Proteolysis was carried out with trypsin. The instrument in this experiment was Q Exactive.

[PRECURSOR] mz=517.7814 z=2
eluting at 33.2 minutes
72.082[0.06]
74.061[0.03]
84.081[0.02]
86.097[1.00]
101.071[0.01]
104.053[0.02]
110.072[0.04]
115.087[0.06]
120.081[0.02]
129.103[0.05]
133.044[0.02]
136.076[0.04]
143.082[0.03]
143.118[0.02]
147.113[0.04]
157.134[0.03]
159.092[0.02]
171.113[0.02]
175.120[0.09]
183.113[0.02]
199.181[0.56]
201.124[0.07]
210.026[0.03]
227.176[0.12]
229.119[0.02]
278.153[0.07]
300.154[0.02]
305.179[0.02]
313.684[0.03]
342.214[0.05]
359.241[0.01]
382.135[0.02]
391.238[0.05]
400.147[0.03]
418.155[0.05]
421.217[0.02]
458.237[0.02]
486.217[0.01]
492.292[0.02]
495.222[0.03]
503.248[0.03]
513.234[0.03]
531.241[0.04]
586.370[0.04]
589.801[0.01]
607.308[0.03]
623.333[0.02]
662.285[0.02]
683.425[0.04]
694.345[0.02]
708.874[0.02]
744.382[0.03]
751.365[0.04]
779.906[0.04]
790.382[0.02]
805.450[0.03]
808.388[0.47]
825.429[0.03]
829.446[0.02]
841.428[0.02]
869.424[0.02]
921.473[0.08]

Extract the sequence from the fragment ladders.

Precursor m/z 517.7814, charge 2+, neutral mass 1033.548 Da.

Stepping through the y ions from the C-terminus, beginning from water plus a proton (19.018):
y1 147.113: +128.095 = K
y2 278.153: +131.040 = M
y3 391.238: +113.085 = L/I
y5 607.308: +216.070 = perhaps D + T, or E + S (order unknown)
y6 694.345: +87.037 = S
y7 751.365: +57.020 = G
y8 808.388: +57.023 = G
y9 921.473: +113.085 = L/I
From: last y ion; to: whole peptide (MH+); difference: 113.08 = L/I

The steps fix LLGGS[216.070]LMK, where a mass stands for residues that they leave open. Each L may be isoleucine.

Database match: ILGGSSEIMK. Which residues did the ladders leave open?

Gap 216.070 -> SE (216.075)
Calculated mass 1033.548 Da; observed 1033.548 Da.

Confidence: firm
Assigned peaks: 147.113 y1, 278.153 y2, 391.238 y3, 607.308 y5, 694.345 y6, 751.365 y7, 808.388 y8, 921.473 y9, 227.176 b2, 129.103 y1-H2O, 503.248 y4-NH3, 790.382 y8-H2O, 199.181 a2, 143.118 internal-LG-CO, 171.113 internal-LG, 84.081 immonium K-NH3, 86.097 immonium L/I, 104.053 immonium M
Probable second peptide in the scan: GSGKQPVATTMAFVR, 3+, precursor 517.28. Ions: 175.120 y1, 458.237 b5, 492.292 y4, 623.333 y5, 825.429 y7